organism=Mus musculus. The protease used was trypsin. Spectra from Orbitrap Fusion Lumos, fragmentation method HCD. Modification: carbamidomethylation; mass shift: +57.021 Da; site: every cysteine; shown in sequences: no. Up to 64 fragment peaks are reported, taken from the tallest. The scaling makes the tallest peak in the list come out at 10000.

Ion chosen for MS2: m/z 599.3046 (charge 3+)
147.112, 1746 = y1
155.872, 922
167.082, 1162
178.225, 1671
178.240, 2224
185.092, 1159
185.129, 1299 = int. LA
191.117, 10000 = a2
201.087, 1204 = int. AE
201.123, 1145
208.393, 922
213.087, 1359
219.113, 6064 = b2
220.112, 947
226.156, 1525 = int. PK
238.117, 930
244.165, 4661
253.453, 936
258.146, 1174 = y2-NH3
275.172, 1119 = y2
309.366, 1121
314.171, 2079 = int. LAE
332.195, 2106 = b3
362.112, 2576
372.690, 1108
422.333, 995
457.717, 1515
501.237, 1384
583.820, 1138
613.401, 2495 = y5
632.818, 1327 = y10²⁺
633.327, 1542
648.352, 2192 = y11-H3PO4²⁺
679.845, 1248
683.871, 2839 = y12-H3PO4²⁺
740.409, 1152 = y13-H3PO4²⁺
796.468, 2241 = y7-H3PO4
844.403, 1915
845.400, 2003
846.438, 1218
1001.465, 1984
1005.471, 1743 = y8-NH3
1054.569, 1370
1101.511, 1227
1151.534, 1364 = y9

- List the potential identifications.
  AFLAELEQNS[Phospho]PKIQK (high, 99%)

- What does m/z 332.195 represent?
  m/z 332.195: b3, the first 3 residues (AFL), charge 1+.

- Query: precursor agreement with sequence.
  Expected m/z 599.3045; deviation +0.1 ppm.

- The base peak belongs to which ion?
  m/z 191.117 is identified as a2, representing the first 2 residues (AF), charge 1+, minus CO.

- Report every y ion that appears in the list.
  y1, y2, y5, y9 and y10.